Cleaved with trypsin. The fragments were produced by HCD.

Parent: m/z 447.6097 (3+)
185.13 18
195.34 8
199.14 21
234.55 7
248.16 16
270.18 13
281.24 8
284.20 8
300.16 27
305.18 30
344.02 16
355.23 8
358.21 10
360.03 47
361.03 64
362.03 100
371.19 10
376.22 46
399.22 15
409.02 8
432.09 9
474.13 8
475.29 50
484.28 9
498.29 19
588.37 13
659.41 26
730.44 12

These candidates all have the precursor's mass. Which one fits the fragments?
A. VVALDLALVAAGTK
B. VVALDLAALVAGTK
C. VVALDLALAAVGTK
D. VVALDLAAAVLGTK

VVALDLAALVAGTK, listed as B. Matches among the b and y ions: 8 for A, 10 for B, 8 for C and 8 for D.

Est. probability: 0.99
Labelled peaks:
m/z 185.13: int AL
m/z 199.14: b2
m/z 248.16: y2
m/z 270.18: b3
m/z 284.20: int VAL
m/z 300.16: int ALD
m/z 305.18: y3
m/z 355.23: int AALV
m/z 358.21: y4-H2O
m/z 371.19: int DLAA
m/z 376.22: y4
m/z 399.22: int VALD
m/z 475.29: y5
m/z 498.29: b5
m/z 588.37: y6
m/z 659.41: y7
m/z 730.44: y8